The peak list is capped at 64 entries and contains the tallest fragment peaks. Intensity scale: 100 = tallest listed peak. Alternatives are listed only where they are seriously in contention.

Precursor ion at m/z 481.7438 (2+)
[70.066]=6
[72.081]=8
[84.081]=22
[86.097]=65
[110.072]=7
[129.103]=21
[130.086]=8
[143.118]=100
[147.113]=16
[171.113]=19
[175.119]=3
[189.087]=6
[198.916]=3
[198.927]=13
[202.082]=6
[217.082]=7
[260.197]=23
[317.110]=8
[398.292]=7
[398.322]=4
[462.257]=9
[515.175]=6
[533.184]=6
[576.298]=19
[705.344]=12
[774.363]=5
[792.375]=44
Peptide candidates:
- GLSENSDLK	75%
- AVSNEDSIK	25%
Annotated peaks for the leading candidate: 84.081 immonium K-NH3; 86.097 immonium L/I; 129.103 y1-H2O; 130.086 y1-NH3; 143.118 a2; 147.113 y1; 171.113 b2; 189.087 SE-CO internal; 202.082 NS internal; 217.082 SE internal; 260.197 y2; 317.110 NSD internal; 462.257 y4; 576.298 y5; 705.344 y6; 774.363 y7-H2O; 792.375 y7

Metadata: In terms of species, the sample is from Rattus norvegicus. Recorded for this sample: method: nanoLC-MS/MS, data-dependent acquisition, label-free. The protein sample was treated with trypsin for digestion.